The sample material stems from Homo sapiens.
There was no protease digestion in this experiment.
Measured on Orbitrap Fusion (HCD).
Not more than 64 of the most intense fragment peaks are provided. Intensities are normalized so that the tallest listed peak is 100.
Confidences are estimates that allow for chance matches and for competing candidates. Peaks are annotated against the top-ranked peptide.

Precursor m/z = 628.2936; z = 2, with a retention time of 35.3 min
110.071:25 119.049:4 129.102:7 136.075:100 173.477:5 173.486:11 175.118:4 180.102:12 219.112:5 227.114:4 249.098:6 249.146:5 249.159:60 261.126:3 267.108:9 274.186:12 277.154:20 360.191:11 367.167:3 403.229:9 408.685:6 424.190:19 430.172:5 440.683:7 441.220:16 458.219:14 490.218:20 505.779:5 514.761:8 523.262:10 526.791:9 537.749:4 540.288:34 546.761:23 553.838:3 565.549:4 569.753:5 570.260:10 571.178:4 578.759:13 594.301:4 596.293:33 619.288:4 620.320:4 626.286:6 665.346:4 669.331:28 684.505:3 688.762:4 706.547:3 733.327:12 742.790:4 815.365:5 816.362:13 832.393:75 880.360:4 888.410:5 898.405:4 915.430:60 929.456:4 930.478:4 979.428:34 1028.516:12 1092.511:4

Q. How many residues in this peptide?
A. It has 9 residues.

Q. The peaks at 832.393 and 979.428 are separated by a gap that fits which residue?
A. Here the gap is 147.035, a match for methionine (M) with oxidation with its residue mass of 147.035.

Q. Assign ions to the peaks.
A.
| m/z | ion |
|---|---|
| 274.186 | y2 +RV |
| 403.229 | y3 +E |
| 540.288 | y4 +H |
| 669.331 | y5 +E |
| 832.393 | y6 +Y |
| 979.428 | y7 +M(ox) |
| 490.218 | y7++ |
| 1092.511 | y8 +L |
| 546.761 | y8++ |
| 277.154 | b2 +YL |
| 424.190 | b3 +M(ox) |
| 569.753 | b8++ |
| 523.262 | y4-NH3 |
| 815.365 | y6-NH3 |
| 915.430 | y7-CH4SO |
| 458.219 | y7-CH4SO++ |
| 1028.516 | y8-CH4SO |
| 514.761 | y8-CH4SO++ |
| 360.191 | b3-CH4SO |
| 249.159 | a2 |
| 596.293 | precursor-CH4SO++ |
| 619.288 | precursor-H2O++ |
| 249.098 | int(EH-H2O) |
| 261.126 | int(LM(ox)) |
| 267.108 | int(EH) |
| 430.172 | int(YEH) |
| 110.071 | imm H |
| 136.075 | imm Y |

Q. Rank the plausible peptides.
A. YLM(ox)YEHERV
ID confidence: confident

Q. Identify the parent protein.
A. 1-phosphatidylinositol 3-phosphate 5-kinase (PIKFYVE, Q9Y2I7), residues 1650 to 1658.

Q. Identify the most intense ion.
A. The annotation at m/z 136.075 is imm Y, which stands for the immonium ion of tyrosine.

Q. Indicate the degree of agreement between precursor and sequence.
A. Theoretical m/z = 628.2924, thus error = +1.9 ppm.

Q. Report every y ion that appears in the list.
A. y2, y3, y4, y5, y6, y7 and y8.